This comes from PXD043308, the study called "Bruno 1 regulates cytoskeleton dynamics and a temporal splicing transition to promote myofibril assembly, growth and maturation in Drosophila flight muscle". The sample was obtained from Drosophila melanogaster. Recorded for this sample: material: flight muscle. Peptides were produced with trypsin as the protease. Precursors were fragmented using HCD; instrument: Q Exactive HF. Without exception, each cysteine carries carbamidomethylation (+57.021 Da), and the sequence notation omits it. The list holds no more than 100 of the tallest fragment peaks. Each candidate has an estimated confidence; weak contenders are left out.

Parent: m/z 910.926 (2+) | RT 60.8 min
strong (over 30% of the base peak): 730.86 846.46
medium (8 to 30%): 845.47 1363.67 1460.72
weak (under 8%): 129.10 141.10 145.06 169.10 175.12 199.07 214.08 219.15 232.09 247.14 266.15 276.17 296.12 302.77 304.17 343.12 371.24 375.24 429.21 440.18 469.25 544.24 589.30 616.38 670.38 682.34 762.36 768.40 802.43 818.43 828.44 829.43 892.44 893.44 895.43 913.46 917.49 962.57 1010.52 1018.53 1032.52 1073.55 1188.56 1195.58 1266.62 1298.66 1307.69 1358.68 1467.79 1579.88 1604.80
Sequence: SGSEPPAYDWDQLVTR
Estimated confidence: 99%
Molecular formula: C80H117N21O28
Explained intensity: 44%
Bonds covered: 12 of 15
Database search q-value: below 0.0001
Protein: SD17025p (Dmel\CG7632, Q9VP50)
Precursor neutral mass: 1819.837 Da
Assigned peaks: 141.10 = internal-PA-CO, 145.06 = b2, 169.10 = internal-PA, 175.12 = y1, 214.08 = b3-H2O, 232.09 = b3, 266.15 = internal-PPA, 276.17 = y2, 343.12 = b4-H2O, 375.24 = y3, 440.18 = b5-H2O, 544.24 = internal-PPAYD, 616.38 = y5, 682.34 = y11^2, 730.86 = y12^2, 917.49 = y7, 1032.52 = y8, 1195.58 = y9, 1266.62 = y10, 1363.67 = y11, 1460.72 = y12